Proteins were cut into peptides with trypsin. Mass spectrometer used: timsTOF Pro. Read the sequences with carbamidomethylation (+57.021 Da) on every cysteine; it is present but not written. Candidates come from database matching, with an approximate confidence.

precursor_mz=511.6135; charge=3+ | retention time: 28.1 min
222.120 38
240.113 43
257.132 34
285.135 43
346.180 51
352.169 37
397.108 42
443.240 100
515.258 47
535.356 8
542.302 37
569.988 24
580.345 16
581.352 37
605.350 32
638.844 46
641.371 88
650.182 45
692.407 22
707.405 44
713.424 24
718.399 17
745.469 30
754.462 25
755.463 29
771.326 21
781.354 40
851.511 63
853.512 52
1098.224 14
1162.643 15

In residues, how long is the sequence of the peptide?
14 residues in total.

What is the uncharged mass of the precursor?
1531.819 Da, calculated as (m/z − 1.00728) × 3.

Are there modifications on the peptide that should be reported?
None.

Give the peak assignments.
346.180,y3
443.240,y4
222.120,y4(2+)
542.302,y5
641.371,y6
754.462,y7
851.511,y8
285.135,b2

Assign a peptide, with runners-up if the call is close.
FHPGDKPIVVPGNR
Est. probability: 99%

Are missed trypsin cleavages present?
There are none.

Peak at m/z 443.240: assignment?
It is y4 at m/z 443.240: the last 4 residues (PGNR), charge 1+.